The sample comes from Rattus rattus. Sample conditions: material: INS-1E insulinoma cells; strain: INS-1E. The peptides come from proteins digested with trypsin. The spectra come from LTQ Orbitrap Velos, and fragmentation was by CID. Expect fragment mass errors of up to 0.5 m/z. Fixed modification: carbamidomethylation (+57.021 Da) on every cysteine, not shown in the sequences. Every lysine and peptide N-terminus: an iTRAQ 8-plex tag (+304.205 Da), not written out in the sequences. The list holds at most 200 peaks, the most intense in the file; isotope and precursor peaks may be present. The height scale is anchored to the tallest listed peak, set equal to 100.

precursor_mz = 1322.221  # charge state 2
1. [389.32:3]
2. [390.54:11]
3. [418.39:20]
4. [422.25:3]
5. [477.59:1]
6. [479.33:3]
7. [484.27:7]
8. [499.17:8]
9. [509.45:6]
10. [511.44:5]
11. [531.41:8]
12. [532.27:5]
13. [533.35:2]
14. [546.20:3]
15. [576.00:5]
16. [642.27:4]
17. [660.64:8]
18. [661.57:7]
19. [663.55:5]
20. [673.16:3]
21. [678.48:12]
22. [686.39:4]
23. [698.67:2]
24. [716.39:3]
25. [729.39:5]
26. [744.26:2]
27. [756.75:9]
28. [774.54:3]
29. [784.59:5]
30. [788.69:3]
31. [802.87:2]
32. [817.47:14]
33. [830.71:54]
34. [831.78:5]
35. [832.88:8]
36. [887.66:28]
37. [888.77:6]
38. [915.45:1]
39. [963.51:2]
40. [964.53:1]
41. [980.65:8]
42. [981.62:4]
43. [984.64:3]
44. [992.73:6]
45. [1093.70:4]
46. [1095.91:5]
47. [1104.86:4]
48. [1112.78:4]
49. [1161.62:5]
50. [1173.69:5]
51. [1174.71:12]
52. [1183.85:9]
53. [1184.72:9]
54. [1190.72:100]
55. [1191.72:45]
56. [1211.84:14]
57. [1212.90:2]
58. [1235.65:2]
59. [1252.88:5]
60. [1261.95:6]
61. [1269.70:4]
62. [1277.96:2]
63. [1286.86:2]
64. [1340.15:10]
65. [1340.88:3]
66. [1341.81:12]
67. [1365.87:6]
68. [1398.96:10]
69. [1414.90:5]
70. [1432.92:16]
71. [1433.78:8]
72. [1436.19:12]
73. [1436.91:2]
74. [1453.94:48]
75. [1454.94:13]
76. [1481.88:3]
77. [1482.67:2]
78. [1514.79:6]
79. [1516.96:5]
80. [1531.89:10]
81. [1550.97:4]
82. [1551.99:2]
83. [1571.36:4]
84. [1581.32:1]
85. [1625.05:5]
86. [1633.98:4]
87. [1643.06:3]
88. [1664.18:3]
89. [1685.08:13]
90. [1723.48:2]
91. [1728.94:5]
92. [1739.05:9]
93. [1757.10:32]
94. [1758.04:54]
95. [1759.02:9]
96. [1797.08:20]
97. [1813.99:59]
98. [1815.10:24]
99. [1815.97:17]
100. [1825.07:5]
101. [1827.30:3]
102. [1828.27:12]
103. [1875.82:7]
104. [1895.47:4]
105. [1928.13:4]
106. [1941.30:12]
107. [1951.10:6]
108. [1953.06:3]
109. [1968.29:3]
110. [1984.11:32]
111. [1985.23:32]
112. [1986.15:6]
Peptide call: ILEGLGPQVELPLYNQPSDTR
Confidence: 0.99
Mods: only the fixed ones | Elemental formula: C111[13C]7H191N30[15N]O37 | Monoisotopic mass: 2642.4222 Da | Source protein: Nuclear receptor co-repressor 2 (Ncor2, A0A0G2JU91) | Position in protein: 244-264 | Measured neutral mass: 2642.427 Da
Assignments:
390.54	a1
418.39	b1
531.41	b2
660.64	b3
686.39	y6-NH3
817.47	y7
830.71	b5 or y14^2
887.66	b6
888.77	b6 iso1
963.51	y8-NH3
964.53	y8-NH3 iso1
980.65	y8
981.62	y8 iso1
984.64	b7
992.73	y18^2
1093.70	y9
1112.78	b8
1173.69	y10-NH3
1183.85	a9
1190.72	y10
1191.72	y10 iso1
1211.84	b9
1212.90	b9 iso1
1340.88	b10
1414.90	y12-H2O
1432.92	y12
1433.78	y12 iso1
1436.91	b11-NH3
1453.94	b11
1454.94	b11 iso1
1514.79	y13-NH3
1531.89	y13
1550.97	b12
1551.99	b12 iso1
1664.18	b13
1739.05	y15-H2O
1757.10	y15
1813.99	y16
1815.10	y16 iso1
1827.30	b14
1941.30	b15
1984.11	y18
1985.23	y18 iso1